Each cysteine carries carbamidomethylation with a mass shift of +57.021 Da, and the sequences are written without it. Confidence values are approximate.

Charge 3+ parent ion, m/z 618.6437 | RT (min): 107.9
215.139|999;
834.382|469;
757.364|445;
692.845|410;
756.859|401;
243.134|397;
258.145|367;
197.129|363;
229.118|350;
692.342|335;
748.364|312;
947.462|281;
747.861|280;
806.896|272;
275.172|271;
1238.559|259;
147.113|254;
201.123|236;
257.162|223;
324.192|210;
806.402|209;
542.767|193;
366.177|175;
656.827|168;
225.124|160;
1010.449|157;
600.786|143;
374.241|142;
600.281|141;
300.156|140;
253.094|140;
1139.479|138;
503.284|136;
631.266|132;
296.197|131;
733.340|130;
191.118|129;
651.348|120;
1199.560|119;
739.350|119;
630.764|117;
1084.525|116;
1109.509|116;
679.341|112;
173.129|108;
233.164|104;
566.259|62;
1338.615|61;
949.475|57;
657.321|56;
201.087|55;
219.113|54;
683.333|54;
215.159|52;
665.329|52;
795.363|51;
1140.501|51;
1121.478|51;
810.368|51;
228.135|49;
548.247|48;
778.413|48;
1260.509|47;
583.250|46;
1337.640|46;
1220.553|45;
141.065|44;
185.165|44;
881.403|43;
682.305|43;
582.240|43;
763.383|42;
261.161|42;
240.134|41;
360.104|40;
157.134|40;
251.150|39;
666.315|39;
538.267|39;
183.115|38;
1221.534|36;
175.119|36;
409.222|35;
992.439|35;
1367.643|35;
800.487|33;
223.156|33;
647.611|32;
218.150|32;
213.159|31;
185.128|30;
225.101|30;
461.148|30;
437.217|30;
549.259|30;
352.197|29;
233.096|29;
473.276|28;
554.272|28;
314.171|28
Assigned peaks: 147.11: y1 +K; 275.17: y2 +Q; 374.24: y3 +V; 503.28: y4 +E; 733.34: y6 +DD; 834.38: y7 +T; 947.46: y8 +L; 1084.53: y9 +H; 542.77: y9++; 1199.56: y10 +D; 600.28: y10++; 656.83: y11++ +L; 692.34: y12++ +A; 756.86: y13++ +E; 806.40: y14++ +V; 243.13: b2 +EL; 257.16: y2-H2O; 258.15: y2-NH3; 683.33: y12-H2O++; 747.86: y13-H2O++; 748.36: y13-NH3++; 225.12: b2-H2O; 324.19: b3-H2O; 215.14: a2; 157.13: int AL-CO; 185.13: int AL; 185.17: int LV-CO; 201.09: int EA; 201.12: int VE-CO; 213.16: int LV; 223.16: int HL-CO; 225.10: int DH-CO; 228.14: int VQ; 229.12: int VE; 251.15: int HL; 253.09: int DH; 300.16: int VEA; 314.17: int EAL; 352.20: int HLT; 360.10: int DDE; 366.18: int LDH; 437.22: int ALDH; 600.79: y10++ 13C; 692.85: y12++ 13C; 757.36: y13++ 13C
Peptide call: ELVEALDHLTDDEVQK 99%
Modifications: none | Formula: C79H128N20O31 | Monoisotopic mass: 1852.9054 Da | Mass error: +2.1 ppm | Intensity explained: 68% | Cleavages seen: 13 of 15 | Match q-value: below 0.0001 | Order not shown by the fragments: E1-L2

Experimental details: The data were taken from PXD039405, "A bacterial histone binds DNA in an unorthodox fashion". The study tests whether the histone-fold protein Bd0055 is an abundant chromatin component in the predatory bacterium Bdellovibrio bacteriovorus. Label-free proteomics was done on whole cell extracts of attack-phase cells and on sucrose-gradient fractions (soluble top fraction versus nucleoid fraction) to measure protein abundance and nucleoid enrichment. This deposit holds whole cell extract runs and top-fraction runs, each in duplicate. Recorded for this sample: organism: Bdellovibrio bacteriovorus; material: cells; extract: whole cell extract; method: Q Exactive, HCD, 120 min gradient. Enzyme: trypsin. Spectra were acquired by HCD fragmentation.